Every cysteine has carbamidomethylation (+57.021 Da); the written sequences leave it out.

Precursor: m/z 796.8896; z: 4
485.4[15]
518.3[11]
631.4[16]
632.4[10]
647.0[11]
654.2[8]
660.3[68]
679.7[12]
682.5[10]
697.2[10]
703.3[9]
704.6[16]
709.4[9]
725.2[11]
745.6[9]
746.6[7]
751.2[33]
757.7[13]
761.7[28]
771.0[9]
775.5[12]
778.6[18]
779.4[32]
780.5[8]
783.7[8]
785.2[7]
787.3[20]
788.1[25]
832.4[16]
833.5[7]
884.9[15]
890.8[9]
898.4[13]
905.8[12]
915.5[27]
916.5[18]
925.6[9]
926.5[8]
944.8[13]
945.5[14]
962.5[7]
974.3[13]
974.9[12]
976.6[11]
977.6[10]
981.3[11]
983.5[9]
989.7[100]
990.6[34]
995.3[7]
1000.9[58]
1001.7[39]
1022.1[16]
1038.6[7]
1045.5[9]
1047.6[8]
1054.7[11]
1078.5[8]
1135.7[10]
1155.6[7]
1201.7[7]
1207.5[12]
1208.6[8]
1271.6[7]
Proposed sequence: SPPAYQDGVYEPAGQDRPNPFTISEIAHK
Probability correct: 90%
Modified residues: none | Calculated mass: 3183.5261 Da | Mass error: +1.0 ppm | Matched intensity: 39% | Backbone bonds with an ion: 10 of 28
Ion assignments: 660.3 y18+++ | 703.3 y19+++ | 757.7 y20+++ | 779.4 y7-H2O | 890.8 y24+++ | 898.4 y8 | 905.8 y16++ | 915.5 b9 | 989.7 y18++ | 1000.9 y27+++ | 1022.1 b19++ | 1045.5 y9 | 1078.5 b10 | 1207.5 b11 | 1208.6 b11 isotope | 1271.6 y23++

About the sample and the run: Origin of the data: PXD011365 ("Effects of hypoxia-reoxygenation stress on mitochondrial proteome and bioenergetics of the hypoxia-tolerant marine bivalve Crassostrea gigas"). Organism(s): Magallana gigas. Conditions of this sample: material: gill mitochondria; extract: phosphoprotein-enriched mitochondrial proteins. The peptides come from proteins digested with trypsin. The fragment scans are low resolution (about ±0.5 m/z).